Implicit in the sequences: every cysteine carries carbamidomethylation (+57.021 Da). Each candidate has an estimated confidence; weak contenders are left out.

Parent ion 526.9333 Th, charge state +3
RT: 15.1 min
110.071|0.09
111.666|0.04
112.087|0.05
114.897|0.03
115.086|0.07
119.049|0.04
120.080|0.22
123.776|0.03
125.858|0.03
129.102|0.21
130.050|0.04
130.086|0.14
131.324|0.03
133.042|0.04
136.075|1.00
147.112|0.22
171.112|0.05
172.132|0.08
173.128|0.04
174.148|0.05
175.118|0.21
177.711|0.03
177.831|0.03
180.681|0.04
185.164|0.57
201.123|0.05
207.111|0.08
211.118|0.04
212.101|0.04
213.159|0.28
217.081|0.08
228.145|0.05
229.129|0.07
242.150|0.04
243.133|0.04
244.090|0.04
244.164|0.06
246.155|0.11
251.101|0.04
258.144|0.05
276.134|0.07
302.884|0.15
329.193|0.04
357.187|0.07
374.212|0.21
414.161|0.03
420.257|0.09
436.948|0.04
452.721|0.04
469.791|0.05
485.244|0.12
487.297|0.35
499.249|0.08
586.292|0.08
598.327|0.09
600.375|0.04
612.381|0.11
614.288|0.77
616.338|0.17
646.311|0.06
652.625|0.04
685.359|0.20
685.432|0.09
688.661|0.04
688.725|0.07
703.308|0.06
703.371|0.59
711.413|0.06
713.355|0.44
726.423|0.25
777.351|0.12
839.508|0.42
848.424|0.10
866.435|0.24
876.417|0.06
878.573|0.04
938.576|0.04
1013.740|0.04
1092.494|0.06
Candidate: ARQEEVYSELQAR (prob. 0.99)
Molecular formula: C66H107N21O24
Monoisotopic mass: 1577.7798 Da
Explained intensity: 52%
Bond coverage: 10 of 12
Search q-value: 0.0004
Taxon: Mus musculus
Measured neutral mass: 1577.778 Da
Residues the ladder does not order: A1-R2, Q3-E4
Peak annotations: {"112.09": "imm(R-NH3)", "136.08": "imm(Y)", "175.12": "y1", "211.12": "b2-NH3", "217.08": "int. SE", "228.15": "b2", "229.13": "y2-NH3", "242.15": "int. LQ", "243.13": "int. EL", "246.16": "y2", "251.10": "int. YS", "374.21": "y3", "485.24": "b4", "487.30": "y4", "586.29": "a5", "598.33": "y5-H2O", "614.29": "b5", "616.34": "y5", "685.36": "y6-H2O", "703.37": "y6", "713.36": "b6", "848.42": "y7-H2O", "866.44": "y7", "876.42": "b7", "1092.49": "b9"}

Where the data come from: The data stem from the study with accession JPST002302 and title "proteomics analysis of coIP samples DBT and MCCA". This sample is of Mus musculus origin. Sample conditions: treatment: anti-DBT antibody pull-down. Protein cleavage by trypsin. Fragment spectra were generated by HCD and measured on Q Exactive.